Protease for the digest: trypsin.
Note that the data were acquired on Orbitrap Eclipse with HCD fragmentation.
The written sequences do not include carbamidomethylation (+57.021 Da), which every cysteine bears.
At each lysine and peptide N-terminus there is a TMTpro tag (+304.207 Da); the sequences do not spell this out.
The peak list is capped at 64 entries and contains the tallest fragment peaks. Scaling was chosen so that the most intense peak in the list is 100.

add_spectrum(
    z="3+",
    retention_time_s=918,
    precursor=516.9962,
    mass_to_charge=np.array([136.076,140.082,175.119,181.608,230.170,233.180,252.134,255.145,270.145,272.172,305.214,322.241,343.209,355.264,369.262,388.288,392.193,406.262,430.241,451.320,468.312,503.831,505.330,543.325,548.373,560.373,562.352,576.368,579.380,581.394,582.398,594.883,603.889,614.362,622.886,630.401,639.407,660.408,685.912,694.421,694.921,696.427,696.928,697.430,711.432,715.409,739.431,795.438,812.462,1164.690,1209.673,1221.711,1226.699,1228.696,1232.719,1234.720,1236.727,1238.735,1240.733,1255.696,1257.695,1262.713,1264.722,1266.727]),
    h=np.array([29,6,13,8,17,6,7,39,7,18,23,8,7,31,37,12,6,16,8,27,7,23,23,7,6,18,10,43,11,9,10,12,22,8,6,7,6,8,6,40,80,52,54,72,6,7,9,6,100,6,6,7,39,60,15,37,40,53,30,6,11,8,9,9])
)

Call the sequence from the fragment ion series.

Precursor at m/z 516.9962 and 3+, hence neutral mass 1547.967 Da.

y series read C-terminus first; origin at water plus a proton (19.018):
y1 175.119: +156.101 = R
y2 272.172: +97.053 = P
y3 343.209: +71.037 = A
y4 430.241: +87.032 = S
y5 543.325: +113.084 = L/I
y6 614.362: +71.037 = A
y7 715.409: +101.047 = T
y8 812.462: +97.053 = P
The last y ion falls 736.51 short of MH+, which corresponds to K(+304.21) with the terminal +304.21

The matching sequence is KPTALSAPR, which has a calculated mass of 1547.964 Da. Note that the steps do not separate L from I.

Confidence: confident, 99%
Matched peaks:
| m/z | ion |
|---|---|
| 175.119 | y1 |
| 272.172 | y2 |
| 343.209 | y3 |
| 430.241 | y4 |
| 543.325 | y5 |
| 614.362 | y6 |
| 715.409 | y7 |
| 812.462 | y8 |
| 369.262 | b1^2 |
| 468.312 | b3^2 |
| 503.831 | b4^2 |
| 560.373 | b5^2 |
| 603.889 | b6^2 |
| 639.407 | b7^2 |
| 255.145 | y2-NH3 |
| 795.438 | y8-NH3 |
| 594.883 | b6-H2O^2 |
| 630.401 | b7-H2O^2 |
| 252.134 | int PTA-H2O |
| 270.145 | int PTA |
| 305.214 | intact tag |